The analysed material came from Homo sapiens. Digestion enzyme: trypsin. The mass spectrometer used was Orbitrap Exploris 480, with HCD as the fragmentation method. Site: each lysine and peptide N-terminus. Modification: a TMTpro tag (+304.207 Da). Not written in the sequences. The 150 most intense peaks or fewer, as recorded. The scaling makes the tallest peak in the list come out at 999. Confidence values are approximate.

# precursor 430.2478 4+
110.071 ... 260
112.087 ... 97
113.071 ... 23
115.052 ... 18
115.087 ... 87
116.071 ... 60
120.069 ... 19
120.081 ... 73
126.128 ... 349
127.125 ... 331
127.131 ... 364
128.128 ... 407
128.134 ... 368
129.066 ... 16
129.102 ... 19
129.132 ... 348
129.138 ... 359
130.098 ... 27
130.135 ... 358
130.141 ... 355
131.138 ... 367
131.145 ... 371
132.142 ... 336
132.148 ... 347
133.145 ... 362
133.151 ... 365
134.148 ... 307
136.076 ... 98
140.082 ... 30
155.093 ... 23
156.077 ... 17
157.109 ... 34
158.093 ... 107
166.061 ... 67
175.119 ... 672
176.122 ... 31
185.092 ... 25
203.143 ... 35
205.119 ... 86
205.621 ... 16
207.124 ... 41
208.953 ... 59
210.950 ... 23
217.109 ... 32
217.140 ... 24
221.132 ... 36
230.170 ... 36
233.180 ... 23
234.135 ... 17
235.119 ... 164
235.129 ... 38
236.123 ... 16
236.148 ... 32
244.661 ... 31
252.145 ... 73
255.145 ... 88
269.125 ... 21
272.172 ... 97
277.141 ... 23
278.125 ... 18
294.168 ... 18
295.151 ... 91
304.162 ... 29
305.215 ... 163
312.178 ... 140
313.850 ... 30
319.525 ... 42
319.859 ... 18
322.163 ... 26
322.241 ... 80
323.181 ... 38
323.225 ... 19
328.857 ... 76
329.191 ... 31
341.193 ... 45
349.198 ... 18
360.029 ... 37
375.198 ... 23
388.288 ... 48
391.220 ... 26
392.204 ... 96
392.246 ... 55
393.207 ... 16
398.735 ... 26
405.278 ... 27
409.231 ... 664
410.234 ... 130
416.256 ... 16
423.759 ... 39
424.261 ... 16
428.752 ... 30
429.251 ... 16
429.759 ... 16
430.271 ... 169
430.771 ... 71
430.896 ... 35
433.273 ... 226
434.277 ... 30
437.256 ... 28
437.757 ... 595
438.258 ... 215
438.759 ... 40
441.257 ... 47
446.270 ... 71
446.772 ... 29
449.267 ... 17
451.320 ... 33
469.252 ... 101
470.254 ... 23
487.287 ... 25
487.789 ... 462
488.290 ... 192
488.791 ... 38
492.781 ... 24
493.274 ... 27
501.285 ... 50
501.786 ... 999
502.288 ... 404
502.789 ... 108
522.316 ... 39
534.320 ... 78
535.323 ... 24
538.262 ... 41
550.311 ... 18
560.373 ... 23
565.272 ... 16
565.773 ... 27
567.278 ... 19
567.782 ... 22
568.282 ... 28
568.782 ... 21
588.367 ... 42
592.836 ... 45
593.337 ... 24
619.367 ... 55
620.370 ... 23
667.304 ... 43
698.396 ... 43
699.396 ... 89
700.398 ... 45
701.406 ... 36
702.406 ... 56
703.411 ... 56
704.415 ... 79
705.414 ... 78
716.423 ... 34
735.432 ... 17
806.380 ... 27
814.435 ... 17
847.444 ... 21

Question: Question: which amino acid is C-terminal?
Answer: That is arginine (R).

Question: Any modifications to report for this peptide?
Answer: None to report.

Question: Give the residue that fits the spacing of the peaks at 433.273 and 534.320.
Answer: Spacing 101.047 -> threonine (T), residue mass 101.048.

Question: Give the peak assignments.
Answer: imm H 110.071; imm R-NH3 112.087; reporter ion 126.128; reporter ion 127.125; reporter ion 127.131; reporter ion 128.128; reporter ion 128.134; reporter ion 129.132; reporter ion 129.138; reporter ion 130.135; reporter ion 130.141; reporter ion 131.138; reporter ion 131.145; reporter ion 132.142; reporter ion 132.148; reporter ion 133.145; reporter ion 133.151; reporter ion 134.148; y1-H2O 157.109; y1-NH3 158.093; y1 175.119; y1 isotope 176.122; int. PS 185.092; y3 2+ 205.119; y3 2+ isotope 205.621; int. PH-CO 207.124; int. PH 235.119; int. PH isotope 236.123; y2-H2O 294.168; y2-NH3 295.151; tag ion 305.215; y2 312.178; int. PSR-H2O 323.181; int. PSR 341.193; y3-H2O 391.220; y3-NH3 392.204; y3-NH3 isotope 393.207; a1 405.278; y3 409.231; y3 isotope 410.234; b1 433.273; b1 isotope 434.277; b5 2+ 437.757; b5 2+ isotope 438.258; b5 2+ 2nd isotope 438.759; int. PSRQ 469.252; int. PSRQ isotope 470.254; b6-H2O 2+ 492.781; b6-NH3 2+ 493.274; b6 2+ 501.786; b6 2+ isotope 502.288; b6 2+ 2nd isotope 502.789; y4 522.316; b2 534.320; b2 isotope 535.323; b7 2+ 550.311; y10 2+ 592.836; y10 2+ isotope 593.337; y5 619.367; y5 isotope 620.370; y6-NH3 699.396; y6-NH3 isotope 700.398; y6-NH3 2nd isotope 701.406; y6 716.423

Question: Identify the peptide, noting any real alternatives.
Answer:
1. QTPSRQPPLPHR, high

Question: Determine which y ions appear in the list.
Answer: y1, y2, y3, y4, y5, y6 and y10.